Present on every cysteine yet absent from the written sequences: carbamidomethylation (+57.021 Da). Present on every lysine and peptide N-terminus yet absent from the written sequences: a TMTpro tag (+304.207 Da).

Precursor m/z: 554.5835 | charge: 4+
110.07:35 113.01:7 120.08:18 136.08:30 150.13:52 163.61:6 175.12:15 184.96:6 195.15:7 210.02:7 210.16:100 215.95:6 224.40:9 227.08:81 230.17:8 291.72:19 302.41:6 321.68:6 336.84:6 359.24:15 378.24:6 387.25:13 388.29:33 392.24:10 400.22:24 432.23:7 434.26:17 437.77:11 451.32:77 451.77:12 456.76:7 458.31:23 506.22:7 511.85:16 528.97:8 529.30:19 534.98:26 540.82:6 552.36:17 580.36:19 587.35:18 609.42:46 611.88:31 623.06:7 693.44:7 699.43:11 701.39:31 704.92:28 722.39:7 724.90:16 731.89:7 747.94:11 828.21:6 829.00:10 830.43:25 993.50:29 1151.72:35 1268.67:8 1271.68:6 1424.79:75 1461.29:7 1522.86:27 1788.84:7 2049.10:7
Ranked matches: {"KALTEAEGNLEK": "secure, 99%"}
Modified residues: only the fixed ones
Elemental formula: C79[13C]21H170N18[15N]6O30
Precursor mass error: +0.3 ppm
Matched intensity: 19%
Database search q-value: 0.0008
Annotated peaks: 451.32 = y1; 511.85 = b4 2+; 580.36 = y2; 611.88 = b6 2+; 693.44 = y3; 704.92 = b8 2+; 1151.72 = b5; 1522.86 = b9

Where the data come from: Proteolysis was carried out with trypsin. For these measurements the instrument was Orbitrap Exploris 480. Where isotope peaks gave a fragment's charge, it was converted to its singly charged m/z.